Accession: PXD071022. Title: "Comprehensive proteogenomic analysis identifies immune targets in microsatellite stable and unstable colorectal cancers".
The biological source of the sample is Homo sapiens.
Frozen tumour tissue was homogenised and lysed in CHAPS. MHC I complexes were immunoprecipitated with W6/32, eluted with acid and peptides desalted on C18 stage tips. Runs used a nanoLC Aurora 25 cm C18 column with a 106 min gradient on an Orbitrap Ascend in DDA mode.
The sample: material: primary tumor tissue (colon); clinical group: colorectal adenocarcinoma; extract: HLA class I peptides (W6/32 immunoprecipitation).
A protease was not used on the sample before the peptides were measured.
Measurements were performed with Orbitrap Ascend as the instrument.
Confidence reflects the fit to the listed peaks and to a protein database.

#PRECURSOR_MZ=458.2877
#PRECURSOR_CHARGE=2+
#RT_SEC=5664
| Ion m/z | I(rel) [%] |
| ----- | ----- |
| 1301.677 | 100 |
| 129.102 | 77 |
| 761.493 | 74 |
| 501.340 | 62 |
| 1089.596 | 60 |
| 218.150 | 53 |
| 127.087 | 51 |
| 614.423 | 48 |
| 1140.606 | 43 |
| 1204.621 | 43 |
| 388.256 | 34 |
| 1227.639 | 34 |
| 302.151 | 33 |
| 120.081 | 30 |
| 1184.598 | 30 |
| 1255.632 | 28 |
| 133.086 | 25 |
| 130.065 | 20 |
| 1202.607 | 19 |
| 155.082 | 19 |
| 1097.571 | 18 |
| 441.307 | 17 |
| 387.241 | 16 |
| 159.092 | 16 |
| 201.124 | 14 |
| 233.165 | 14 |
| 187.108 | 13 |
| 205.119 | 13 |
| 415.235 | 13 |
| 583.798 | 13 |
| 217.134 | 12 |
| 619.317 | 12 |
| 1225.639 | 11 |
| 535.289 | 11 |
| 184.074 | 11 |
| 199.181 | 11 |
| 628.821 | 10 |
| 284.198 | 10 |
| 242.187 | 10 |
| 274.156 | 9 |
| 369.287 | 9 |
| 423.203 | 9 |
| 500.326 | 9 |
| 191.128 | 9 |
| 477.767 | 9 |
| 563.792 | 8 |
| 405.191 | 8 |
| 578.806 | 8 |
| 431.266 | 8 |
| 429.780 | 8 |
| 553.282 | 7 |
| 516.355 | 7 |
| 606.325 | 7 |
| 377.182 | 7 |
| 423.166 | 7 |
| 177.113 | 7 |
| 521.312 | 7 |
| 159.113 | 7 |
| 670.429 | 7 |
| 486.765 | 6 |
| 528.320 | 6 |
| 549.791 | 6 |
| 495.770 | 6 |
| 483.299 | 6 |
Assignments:
120.081	Imm-F
127.087	a(2)
155.082	b(2)
201.124	y(2)-NH3
218.150	y(2)
274.156	a(3)
284.198	internal LLG
302.151	b(3)
387.241	a(4)
388.256	y(4)
415.235	b(4)
429.780	y(8)++
431.266	internal FLLG
500.326	a(5)
501.340	y(5)
528.320	b(5)
614.423	y(6)
761.493	y(7)
Interpretation: GPFLLGIKA (99%)
Modifications: none
Chemical formula: C45H74N10O10
Explained intensity: 38%
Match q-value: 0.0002
Source protein: Cytoplasmic aconitate hydratase (ACO1, P21399)
Taxon: Homo sapiens
Observed mass: 914.561 Da